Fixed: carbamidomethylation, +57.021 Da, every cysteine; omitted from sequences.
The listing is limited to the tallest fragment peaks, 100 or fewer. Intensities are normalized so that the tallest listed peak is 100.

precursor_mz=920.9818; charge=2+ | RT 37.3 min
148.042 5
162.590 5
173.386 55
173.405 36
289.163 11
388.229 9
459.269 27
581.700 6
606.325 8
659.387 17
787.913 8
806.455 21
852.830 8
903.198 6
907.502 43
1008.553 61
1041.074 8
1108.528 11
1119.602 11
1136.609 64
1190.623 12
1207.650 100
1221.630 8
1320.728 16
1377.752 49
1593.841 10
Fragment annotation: [(1207.650, "y11"), (1136.609, "y10"), (1008.553, "y9"), (1377.752, "y13"), (907.502, "y8"), (459.269, "y4"), (806.455, "y7"), (659.387, "y6"), (1320.728, "y12"), (1190.623, "y11-17"), (289.163, "y2"), (388.229, "y3")]
ID: FTSQGLAQTTFSIAVNR (0.99)
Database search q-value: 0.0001 | Protein match: Single-stranded DNA-binding protein (ssb, A0A0D8FW67) | Location: 21-37 | Organism: Ferrimicrobium acidiphilum | Residues the ladder does not order: F1-Q4, S12-I13, N16-R17

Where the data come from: The sample was obtained from Ferrimicrobium acidiphilum DSM 19497. Conditions of this sample: run type: fraction series; strain: DSM 19497; material: cells; fraction: basic reverse phase fraction 05. Digestion protease: trypsin. Measured on Orbitrap Fusion (HCD).